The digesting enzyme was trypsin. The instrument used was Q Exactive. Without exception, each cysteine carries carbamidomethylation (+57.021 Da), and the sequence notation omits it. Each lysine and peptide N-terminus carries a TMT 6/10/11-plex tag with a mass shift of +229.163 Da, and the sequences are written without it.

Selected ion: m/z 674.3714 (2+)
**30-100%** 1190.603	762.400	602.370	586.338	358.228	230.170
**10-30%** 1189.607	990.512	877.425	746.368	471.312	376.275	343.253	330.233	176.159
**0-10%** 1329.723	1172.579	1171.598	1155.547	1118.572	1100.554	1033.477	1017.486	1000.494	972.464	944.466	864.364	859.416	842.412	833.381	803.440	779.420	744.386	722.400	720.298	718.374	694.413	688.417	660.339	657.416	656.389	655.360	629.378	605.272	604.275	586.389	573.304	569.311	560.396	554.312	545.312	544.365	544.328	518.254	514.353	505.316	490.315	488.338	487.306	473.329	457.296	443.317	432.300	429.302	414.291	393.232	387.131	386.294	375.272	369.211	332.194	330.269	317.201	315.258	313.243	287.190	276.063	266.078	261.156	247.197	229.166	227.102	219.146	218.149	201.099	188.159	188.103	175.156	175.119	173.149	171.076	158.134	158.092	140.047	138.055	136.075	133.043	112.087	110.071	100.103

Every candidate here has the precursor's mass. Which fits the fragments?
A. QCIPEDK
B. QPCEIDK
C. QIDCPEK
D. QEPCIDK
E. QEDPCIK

C

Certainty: 99%
Identified fragments: 133.043 is Imm-C(cam) | 227.102 is PE internal | 230.170 is cleaved tag | 276.063 is DC internal | 330.233 is a(1) | 358.228 is b(1) | 376.275 is y(1) | 387.131 is CPE internal | 443.317 is a(2) | 471.312 is b(2) | 487.306 is y(2)-H2O | 505.316 is y(2) | 569.311 is b(3)-NH3 | 586.338 is b(3) | 602.370 is y(3) | 718.374 is a(4) | 744.386 is y(4)-H2O | 746.368 is b(4) | 762.400 is y(4) | 859.416 is y(5)-H2O | 877.425 is y(5) | 944.466 is a(6) | 972.464 is b(6) | 990.512 is y(6)